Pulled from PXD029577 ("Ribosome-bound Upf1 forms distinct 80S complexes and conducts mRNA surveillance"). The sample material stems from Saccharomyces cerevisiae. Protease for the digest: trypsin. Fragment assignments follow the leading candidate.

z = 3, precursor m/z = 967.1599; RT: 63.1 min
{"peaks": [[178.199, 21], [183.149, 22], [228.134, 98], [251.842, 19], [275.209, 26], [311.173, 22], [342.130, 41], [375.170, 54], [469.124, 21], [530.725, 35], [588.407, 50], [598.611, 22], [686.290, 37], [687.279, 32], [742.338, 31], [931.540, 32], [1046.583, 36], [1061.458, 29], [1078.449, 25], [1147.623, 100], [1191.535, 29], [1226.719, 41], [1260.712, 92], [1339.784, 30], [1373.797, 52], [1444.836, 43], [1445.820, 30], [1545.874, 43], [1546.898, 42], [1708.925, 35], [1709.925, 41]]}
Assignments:
* 275.209 = y_2 +KK
* 588.407 = y_5 +TVL
* 931.540 = y_8 +DLD
* 1046.583 = y_9 +D
* 1147.623 = y_10 +T
* 1260.712 = y_11 +I
* 1373.797 = y_12 +I
* 1444.836 = y_13 +A
* 1545.874 = y_14 +T
* 1708.925 = y_15 +Y
* 228.134 = b_2 +LN
* 375.170 = b_3 +M[+15.9949]
* 1078.449 = b_9
* 1191.535 = b_10 +L
* 311.173 = b_3-CH4SO
* 342.130 = internal PDE
* 1709.925 = y_15 13C
Proposed sequence: LNM[+15.9949]PDEFNTLYTAIITDDLDTVLKK, 99%
PTMs: oxidation on M3; Calculated monoisotopic mass: 2898.4572 Da; Error: +0.2 ppm; Share of listed intensity explained: 67%; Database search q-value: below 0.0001; Protein: Signal recognition particle subunit SRP72 (SRP72, P38688); Precursor neutral mass: 2898.458 Da; Order not shown by the fragments: L1-N2, P4-T9, D18-D20, T21-L23